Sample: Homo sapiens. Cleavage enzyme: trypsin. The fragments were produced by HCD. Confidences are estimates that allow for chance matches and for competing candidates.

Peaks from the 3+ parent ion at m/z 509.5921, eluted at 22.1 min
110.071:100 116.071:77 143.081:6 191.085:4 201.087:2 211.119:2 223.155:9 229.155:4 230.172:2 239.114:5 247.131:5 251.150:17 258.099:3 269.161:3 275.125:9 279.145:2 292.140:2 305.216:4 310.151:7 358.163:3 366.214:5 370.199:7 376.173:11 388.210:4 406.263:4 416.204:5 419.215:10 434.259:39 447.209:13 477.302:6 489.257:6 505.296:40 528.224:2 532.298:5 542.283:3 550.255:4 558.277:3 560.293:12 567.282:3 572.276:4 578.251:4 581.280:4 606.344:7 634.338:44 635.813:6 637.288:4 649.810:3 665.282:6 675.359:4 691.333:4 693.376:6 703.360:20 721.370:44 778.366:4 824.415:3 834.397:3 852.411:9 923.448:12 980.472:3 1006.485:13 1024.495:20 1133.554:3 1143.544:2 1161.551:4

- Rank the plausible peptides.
  1) [TMTpro]-EAESMATHHLP [0.99]

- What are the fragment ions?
  immonium H = 110.071, y1 = 116.071, b3 = 634.338, b4 = 721.370, b2 = 505.296, b1 = 434.259, b7 = 1024.495, b4-H2O = 703.360, internal HL = 251.150, internal ATHH = 447.209, b7-H2O = 1006.485, b6 = 923.448, internal THH = 376.173, b5 = 852.411, internal HH = 275.125, internal HL-CO = 223.155, internal ATH = 310.151, a3 = 606.344, internal THHL = 489.257, a2 = 477.302, a4 = 693.376, internal TH = 239.114, y3 = 366.214, internal HH-CO = 247.131, whole tag = 305.216, y2 = 229.155, internal HHL = 388.210, y6 = 675.359, a1 = 406.263, b8 2+ = 581.280, b8-H2O 2+ = 572.276, b8 = 1161.551, internal THH-H2O = 358.163, a8 = 1133.554, a5 = 824.415, b5-H2O = 834.397, b9 2+ = 649.810, internal TH-CO = 211.119, internal AE = 201.087, internal ATH-H2O = 292.140, b8-H2O = 1143.544

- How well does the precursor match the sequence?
  The computed m/z is 509.5913; the error is therefore +1.6 ppm.

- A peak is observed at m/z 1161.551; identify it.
  The peak at m/z 1161.551 is b8: the first 8 residues (EAESMATH), charge 1+.

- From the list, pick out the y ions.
  y1, y2, y3 and y6.